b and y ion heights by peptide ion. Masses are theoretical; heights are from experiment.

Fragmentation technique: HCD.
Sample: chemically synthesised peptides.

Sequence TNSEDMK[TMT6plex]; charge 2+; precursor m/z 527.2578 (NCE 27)
216.0979 88 b2+
303.1299 20 b3+
376.2757 66 y1+
432.1725 8 b4+
476.7340 7 y6++
507.3162 60 y2+
622.3431 98 y3+
751.3857 41 y4+
838.4178 100 y5+

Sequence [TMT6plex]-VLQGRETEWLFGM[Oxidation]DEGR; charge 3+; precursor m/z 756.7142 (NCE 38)
175.1190 52 y1+
232.1404 63 y2+
329.2386 42 b1+
361.1830 100 y3+
392.2556 13 b5++
442.3227 28 b2+
456.7769 4 b6++
476.2100 15 y4+
507.3007 6 b7++
570.3813 28 b3+
571.8220 43 b8++
627.4027 12 b4+
664.8616 34 b9++
721.4037 24 b10++
794.9379 6 b11++
823.4486 11 b12++
827.3352 3 y7+
1142.6367 12 b8+
1328.7161 6 b9+

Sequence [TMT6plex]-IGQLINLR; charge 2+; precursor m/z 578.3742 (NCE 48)
175.1190 96 y1+
288.2030 13 y2+
343.2543 24 b1+
400.2757 25 b2+
402.2459 8 y3+
515.3300 7 y4+
528.3343 100 b3+
628.4141 4 y5+
641.4184 44 b4+
754.5024 7 b5+
756.4727 1 y6+
813.4941 13 y7+
868.5453 7 b6+

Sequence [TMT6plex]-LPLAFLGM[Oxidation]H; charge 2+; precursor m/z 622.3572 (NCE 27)
156.0768 100 y1+
303.1122 17 y2+
343.2543 57 b1+
360.1336 36 y3+
440.3070 1 b2+
473.2177 16 y4+
553.3911 8 b3+
620.2861 8 y5+
624.4282 25 b4+
691.3232 4 y6+
771.4966 28 b5+
884.5807 23 b6+
901.4600 18 y8+
941.6022 19 b7+
1088.6376 26 b8+

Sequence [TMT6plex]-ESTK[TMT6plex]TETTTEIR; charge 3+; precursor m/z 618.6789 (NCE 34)
175.1190 4 y1+
288.2030 13 y2+
359.2128 1 b1+
567.8240 3 b6++
619.3409 100 y5+
668.8716 1 b8++
719.3955 2 b9++
720.3887 1 y6+
748.4119 2 y11++
783.9168 18 b10++
840.4588 2 b11++

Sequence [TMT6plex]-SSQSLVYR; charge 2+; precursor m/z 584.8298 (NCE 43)
175.1190 86 y1+
317.2022 17 b1+
338.1823 17 y2+
404.2343 13 b2+
437.2507 8 y3+
532.2928 35 b3+
550.3348 6 y4+
619.3249 100 b4+
637.3668 9 y5+
732.4089 64 b5+
765.4254 6 y6+
831.4774 21 b6+
852.4574 13 y7+